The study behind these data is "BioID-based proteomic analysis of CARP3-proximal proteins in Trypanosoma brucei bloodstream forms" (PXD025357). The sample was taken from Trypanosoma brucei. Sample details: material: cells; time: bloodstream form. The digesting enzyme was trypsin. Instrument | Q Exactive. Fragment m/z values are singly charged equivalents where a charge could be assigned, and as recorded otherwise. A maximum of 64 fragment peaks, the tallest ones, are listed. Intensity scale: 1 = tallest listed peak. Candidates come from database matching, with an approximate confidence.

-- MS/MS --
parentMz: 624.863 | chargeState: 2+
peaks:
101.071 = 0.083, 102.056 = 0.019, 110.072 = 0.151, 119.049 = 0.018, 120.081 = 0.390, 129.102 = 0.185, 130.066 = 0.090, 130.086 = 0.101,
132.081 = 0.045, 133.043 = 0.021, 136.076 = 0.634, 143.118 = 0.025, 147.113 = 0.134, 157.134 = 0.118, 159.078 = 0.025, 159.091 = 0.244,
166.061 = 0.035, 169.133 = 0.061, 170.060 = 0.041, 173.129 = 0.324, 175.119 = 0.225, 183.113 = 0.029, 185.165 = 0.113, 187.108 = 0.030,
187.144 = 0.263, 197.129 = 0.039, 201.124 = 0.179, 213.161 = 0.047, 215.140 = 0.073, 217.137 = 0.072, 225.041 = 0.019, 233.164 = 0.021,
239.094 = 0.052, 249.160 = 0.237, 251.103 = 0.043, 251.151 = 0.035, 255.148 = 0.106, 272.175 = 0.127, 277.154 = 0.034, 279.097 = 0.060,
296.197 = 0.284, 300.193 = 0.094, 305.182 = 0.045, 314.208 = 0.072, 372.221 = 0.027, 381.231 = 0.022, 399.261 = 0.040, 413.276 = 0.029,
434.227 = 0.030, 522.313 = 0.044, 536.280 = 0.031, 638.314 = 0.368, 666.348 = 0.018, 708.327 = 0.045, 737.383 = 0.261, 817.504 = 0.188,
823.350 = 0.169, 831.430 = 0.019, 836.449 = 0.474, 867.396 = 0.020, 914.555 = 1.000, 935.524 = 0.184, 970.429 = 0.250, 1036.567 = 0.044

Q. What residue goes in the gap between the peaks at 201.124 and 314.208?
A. They sit 113.084 apart, and that matches leucine or isoleucine (L/I) (residue mass 113.084).

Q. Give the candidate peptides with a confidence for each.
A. ISLVVVGFEGTK
Assignment confidence: 0.99
Other candidates: none

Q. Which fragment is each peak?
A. y1 = 147.113, y3 = 305.182, y4 = 434.227, y6 = 638.314, y7 = 737.383, y8 = 836.449, y9 = 935.524, b2 = 201.124, b3 = 314.208, b4 = 413.276, y1-H2O = 129.102, y1-NH3 = 130.086, b2-H2O = 183.113, b3-H2O = 296.197, a2 = 173.129, internal-SLV = 300.193, internal-SLVV = 399.261, imm. E = 102.056, imm. F = 120.081

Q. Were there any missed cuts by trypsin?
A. No, none.

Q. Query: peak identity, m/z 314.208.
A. The ion b3 gives the peak at m/z 314.208; it corresponds to the first 3 residues (ISL), charge 1+.

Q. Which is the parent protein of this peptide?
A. Alkyldihydroxyacetonephosphate synthase (O97157), residues 385 to 396.